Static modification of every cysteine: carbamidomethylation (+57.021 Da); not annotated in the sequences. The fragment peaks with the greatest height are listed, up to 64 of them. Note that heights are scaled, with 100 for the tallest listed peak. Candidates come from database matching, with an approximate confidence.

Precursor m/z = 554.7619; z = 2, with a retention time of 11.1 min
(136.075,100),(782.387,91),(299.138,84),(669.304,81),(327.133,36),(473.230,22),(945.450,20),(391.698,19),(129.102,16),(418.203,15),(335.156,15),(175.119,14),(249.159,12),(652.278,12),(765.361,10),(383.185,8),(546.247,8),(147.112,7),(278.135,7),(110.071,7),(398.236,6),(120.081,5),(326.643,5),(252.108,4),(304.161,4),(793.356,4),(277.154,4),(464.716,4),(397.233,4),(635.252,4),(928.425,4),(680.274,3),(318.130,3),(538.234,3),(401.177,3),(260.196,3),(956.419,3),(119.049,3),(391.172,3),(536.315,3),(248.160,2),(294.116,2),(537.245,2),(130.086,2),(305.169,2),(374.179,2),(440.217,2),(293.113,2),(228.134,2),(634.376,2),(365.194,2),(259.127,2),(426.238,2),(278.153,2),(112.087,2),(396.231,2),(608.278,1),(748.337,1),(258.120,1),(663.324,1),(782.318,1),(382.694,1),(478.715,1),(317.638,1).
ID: YYINHNER [99%]
PTMs: none | Calculated monoisotopic mass: 1107.5098 Da | Mass error: -0.5 ppm | Explained intensity: 86% | Source protein: Pleckstrin homology domain-containing family A member 5 (PLEKHA5, Q9HAU0) | Organism: Homo sapiens | Precursor neutral mass: 1107.509 Da | Residues whose order the peaks leave open: none
Explained peaks: 175.119: y1, 304.161: y2, 418.203: y3, 278.135: y4++, 669.304: y5, 335.156: y5++, 782.387: y6, 391.698: y6++, 945.450: y7, 473.230: y7++, 327.133: b2, 440.217: b3, 401.177: y3-NH3, 538.234: y4-NH3, 652.278: y5-NH3, 326.643: y5-NH3++, 765.361: y6-NH3, 382.694: y6-H2O++, 383.185: y6-NH3++, 928.425: y7-NH3, 464.716: y7-NH3++, 299.138: a2, 546.247: precursor-NH3++, 228.134: int IN, 249.159: int YI-CO, 252.108: int NH, 277.154: int YI, 365.194: int INH, 110.071: immonium H, 112.087: immonium R-NH3, 136.075: immonium Y

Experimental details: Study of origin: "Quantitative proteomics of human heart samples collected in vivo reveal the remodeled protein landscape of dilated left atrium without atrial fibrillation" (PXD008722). The biological material was derived from Homo sapiens. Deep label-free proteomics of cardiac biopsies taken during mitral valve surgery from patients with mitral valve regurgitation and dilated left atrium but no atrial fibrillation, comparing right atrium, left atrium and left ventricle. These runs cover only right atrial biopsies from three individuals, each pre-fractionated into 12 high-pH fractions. The sample: material: right atrium biopsy; clinical group: mitral valve regurgitation; fraction: 12. Cleavage enzyme: trypsin. Fragment spectra were generated by HCD and measured on Q Exactive.